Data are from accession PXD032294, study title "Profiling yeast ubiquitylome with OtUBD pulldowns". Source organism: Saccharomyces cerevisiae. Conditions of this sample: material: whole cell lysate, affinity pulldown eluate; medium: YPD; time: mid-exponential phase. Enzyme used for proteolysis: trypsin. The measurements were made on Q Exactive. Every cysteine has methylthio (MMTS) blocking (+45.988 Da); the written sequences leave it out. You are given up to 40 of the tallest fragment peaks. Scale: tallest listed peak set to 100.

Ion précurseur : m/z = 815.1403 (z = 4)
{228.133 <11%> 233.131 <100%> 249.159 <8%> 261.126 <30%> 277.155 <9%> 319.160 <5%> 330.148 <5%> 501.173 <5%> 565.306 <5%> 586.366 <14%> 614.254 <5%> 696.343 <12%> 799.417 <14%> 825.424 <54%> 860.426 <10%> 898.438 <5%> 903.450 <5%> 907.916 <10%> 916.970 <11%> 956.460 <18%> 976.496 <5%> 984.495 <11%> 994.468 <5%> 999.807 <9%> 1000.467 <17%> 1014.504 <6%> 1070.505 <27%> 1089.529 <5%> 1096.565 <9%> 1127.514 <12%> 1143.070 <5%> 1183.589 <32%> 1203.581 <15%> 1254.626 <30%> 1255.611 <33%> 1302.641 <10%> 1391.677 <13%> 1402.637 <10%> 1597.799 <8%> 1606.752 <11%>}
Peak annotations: 228.133 is internal LN; 233.131 is a2; 261.126 is b2; 330.148 is b3-H2O; 565.306 is y4; 696.343 is y11++; 825.424 is y6; 956.460 is y7; 976.496 is y17++; 999.807 is y28+++; 1070.505 is y8; 1089.529 is y19-NH3++; 1183.589 is y9; 1254.626 is y10; 1391.677 is y11
Possible identities: {"M(+15.99)ISQGTAGEGDKDTFVAAAHALNMPYYQVR": "fairly confident"}
Mods: oxidation on M1 | Monoisotopic mass: 3256.5281 Da | Precursor mass error: +1.2 ppm | Backbone bonds with an ion: 9 of 29 | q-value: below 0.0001 | Protein match: Alpha-1,2-mannosyltransferase MNN5 (MNN5, P46982) | Residues: 380-409 | Species: Saccharomyces cerevisiae | Observed mass: 3256.532 Da